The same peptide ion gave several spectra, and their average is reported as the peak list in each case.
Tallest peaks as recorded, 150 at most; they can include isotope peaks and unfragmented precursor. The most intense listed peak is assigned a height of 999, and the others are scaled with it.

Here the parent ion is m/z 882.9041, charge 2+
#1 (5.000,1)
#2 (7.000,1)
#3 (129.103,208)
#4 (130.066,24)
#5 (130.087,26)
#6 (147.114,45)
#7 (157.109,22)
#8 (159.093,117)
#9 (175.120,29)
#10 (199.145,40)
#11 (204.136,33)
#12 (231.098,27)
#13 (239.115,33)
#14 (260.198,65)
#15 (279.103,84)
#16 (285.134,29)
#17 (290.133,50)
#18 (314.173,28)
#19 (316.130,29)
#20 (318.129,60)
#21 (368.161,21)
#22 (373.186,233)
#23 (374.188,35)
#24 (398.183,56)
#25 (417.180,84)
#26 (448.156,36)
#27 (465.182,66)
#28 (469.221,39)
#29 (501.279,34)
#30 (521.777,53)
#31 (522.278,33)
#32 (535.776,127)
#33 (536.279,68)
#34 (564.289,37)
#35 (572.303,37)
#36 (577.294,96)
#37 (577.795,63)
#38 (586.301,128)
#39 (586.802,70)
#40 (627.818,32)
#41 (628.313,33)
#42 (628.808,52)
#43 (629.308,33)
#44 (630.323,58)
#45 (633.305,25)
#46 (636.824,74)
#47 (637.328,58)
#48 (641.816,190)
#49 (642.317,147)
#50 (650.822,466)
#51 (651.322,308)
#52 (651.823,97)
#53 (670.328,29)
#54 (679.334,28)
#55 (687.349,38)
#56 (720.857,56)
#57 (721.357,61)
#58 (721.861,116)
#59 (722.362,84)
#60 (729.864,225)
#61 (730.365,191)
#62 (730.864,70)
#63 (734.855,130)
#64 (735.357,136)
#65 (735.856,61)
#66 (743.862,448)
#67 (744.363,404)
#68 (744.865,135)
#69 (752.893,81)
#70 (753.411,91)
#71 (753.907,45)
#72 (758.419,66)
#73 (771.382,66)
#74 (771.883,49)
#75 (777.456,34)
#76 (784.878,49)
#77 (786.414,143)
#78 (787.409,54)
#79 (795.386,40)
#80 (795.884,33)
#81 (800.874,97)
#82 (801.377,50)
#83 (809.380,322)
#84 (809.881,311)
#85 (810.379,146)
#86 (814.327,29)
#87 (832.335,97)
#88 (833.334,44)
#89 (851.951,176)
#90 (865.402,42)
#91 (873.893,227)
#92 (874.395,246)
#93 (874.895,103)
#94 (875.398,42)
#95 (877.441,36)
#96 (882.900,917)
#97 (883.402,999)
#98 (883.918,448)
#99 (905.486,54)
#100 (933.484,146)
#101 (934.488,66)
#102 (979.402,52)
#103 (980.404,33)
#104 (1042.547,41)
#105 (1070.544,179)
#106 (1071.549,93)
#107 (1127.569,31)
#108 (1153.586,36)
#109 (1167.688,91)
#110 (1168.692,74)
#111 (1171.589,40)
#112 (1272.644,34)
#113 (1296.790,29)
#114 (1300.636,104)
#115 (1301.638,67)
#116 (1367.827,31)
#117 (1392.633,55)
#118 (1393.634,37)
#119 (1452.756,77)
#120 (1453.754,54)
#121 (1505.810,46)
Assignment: RTDKEGVFHTEWME
Certainty: high, 99%
Also possible: none
PTMs: none | Explained intensity: 70% | Cleavages seen: 11 of 13 | Order taken from the database: R1-D3
Ions assigned: 883.40 [p++ isotope] | 882.90 [p++] | 650.82 [b11++] | 883.92 [p++ 2nd isotope] | 743.86 [b12++] | 744.36 [b12++ isotope] | 809.38 [b13++] | 809.88 [b13++ isotope] | 651.32 [b11++ isotope] | 373.19 [b3] | 641.82 [b11-H2O++] | 1070.54 [b9] | 642.32 [b11-H2O++ isotope] | 810.38 [b13++ 2nd isotope] | 933.48 [b8] | 786.41 [b7] | 735.36 [b12-H2O++ isotope] | 744.87 [b12++ 2nd isotope] | 734.86 [b12-H2O++] | 586.30 [b10++] | 535.78 [b9++] | 159.09 [immonium W] | 1300.64 [b11] | 651.82 [b11++ 2nd isotope] | 800.87 [b13-NH3++] | 832.34 [y6] | 577.29 [b10-H2O++] | 1071.55 [b9 isotope] | 279.10 [y2] | 417.18 [int(TEW)] | 586.80 [b10++ isotope] | 536.28 [b9++ isotope] | 1301.64 [b11 isotope] | 758.42 [a7] | 934.49 [b8 isotope] | 465.18 [y3] | 577.80 [b10-H2O++ isotope] | 735.86 [b12-H2O++ 2nd isotope] | 318.13 [int(WM)] | 630.32 [b5] | 1392.63 [y11] | 905.49 [a8] | 787.41 [b7 isotope] | 979.40 [y7] | 290.13 [int(WM-CO)] | 801.38 [b13-NH3++ isotope] | 833.33 [y6 isotope] | 1042.55 [a9] | 1171.59 [b10] | 687.35 [b6] | 1393.63 [y11 isotope] | 1153.59 [b10-H2O] | 374.19 [b3 isotope] | 501.28 [b4] | 1272.64 [a11] | 239.12 [int(HT)] | 980.40 [y7 isotope] | 814.33 [y6-H2O] | 316.13 [int(EW)] | 285.13 [int(FH)] | 231.10 [int(TE)] | 368.16 [int(HTE)]

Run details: Derived from Escherichia coli. MS/MS fragmentation: HCD.